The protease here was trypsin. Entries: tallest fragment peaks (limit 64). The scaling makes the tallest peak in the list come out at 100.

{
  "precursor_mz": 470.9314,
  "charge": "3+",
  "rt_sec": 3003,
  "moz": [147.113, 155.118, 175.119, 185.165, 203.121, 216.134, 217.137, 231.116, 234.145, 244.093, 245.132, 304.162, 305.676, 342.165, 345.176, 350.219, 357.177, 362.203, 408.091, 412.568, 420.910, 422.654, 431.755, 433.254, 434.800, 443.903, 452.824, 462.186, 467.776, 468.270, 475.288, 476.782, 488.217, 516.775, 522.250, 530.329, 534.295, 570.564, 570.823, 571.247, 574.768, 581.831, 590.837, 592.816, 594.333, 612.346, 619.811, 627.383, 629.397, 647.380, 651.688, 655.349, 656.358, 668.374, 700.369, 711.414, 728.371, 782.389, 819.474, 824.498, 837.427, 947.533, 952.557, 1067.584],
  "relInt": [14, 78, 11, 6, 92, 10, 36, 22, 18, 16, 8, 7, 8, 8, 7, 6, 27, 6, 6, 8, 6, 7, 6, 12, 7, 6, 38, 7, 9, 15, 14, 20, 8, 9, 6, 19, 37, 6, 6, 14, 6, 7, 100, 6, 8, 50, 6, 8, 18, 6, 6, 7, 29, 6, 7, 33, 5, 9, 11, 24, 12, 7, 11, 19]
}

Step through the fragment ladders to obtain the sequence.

The precursor m/z of 470.9314 at charge 3+ translates to a neutral mass of 1409.772 Da.

The y series is read from the C-terminus and starts from water plus a proton (19.018):
y1 147.113: +128.095 = K
y2 234.145: +87.032 = S
y3 362.203: +128.058 = Q
y4 475.288: +113.085 = L/I
y5 612.346: +137.058 = H
y6 711.414: +99.068 = V
y7 824.498: +113.084 = L/I
y8 952.557: +128.059 = Q
y9 1067.584: +115.027 = D
Beyond the last y ion, up to the whole peptide (MH+): 343.20 = a gap of unknown composition

The b series is read from the N-terminus and starts from a proton (1.007):
b2 231.116: +230.109 = possibly E + T, or M + V
b ion 700.369: +469.253 = a gap of unknown composition

b 231.116 plus y 1067.584 differs from the neutral mass plus two protons by 113.09 = L/I

These singly charged ions give only part of the sequence: [gap 230.109]LDQLVHLQSK. L stands for leucine or isoleucine, which have the same mass.

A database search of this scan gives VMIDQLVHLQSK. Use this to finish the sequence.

230.109: VM, 230.109 by calculation
Whole peptide: calculated 1409.770 Da, measured 1409.772.

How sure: very strong
Fragment ions: y(1) = 147.113, a(2) = 203.121, y(2)-H2O = 216.134, int. MI-CO = 217.137, b(2) = 231.116, y(2) = 234.145, int. DQ = 244.093, int. MI = 245.132, y(3)-NH3 = 345.176, int. LVH = 350.219, int. IDQ = 357.177, y(3) = 362.203, y(8)-H2O^2 = 467.776, y(8)-NH3^2 = 468.270, y(4) = 475.288, y(8)^2 = 476.782, int. MIDQ = 488.217, b(9)-NH3^2 = 516.775, y(9)^2 = 534.295, y(10)-H2O^2 = 581.831, y(10)^2 = 590.837, y(5)-H2O = 594.333, y(5) = 612.346, y(11)^2 = 656.358, b(6) = 700.369, y(6) = 711.414, y(7) = 824.498, y(8) = 952.557, y(9) = 1067.584